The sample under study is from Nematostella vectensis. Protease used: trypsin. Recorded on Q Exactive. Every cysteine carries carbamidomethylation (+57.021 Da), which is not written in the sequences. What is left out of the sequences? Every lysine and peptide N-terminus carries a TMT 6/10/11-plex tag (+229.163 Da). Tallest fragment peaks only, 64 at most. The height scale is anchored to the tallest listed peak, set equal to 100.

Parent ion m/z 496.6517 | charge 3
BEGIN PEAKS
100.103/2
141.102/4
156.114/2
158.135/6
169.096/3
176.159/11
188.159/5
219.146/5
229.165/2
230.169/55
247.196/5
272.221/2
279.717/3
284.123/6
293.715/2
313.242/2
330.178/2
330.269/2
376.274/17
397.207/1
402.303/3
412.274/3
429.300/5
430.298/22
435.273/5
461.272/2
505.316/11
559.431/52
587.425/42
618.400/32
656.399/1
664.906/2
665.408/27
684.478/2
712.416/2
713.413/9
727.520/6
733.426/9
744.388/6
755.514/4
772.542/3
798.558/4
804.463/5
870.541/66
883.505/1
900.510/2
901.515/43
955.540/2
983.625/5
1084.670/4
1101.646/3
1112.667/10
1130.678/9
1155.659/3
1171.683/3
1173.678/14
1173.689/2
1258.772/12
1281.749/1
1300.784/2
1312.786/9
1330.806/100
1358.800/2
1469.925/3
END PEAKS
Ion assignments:
141.102 int PA-CO
169.096 int PA
230.169 intact tag
284.123 int PAD
376.274 y1+
397.207 int PADL
505.316 y2+
559.431 a1+
587.425 b1+
618.400 y3+
684.478 b2+
727.520 a3+
733.426 y4+
755.514 b3+
804.463 y5+
870.541 b4+
883.505 y6-H2O+
901.515 y6+
983.625 b5+
1084.670 a6+
1112.667 b6+
Leading candidate: KPADLEK
Match probability: 0.99
Modifications: only the fixed ones | Precursor mass error: +0.3 ppm | Bond coverage: 6 of 6 | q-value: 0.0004 | Taxon: Nematostella vectensis | Order not shown by the fragments: none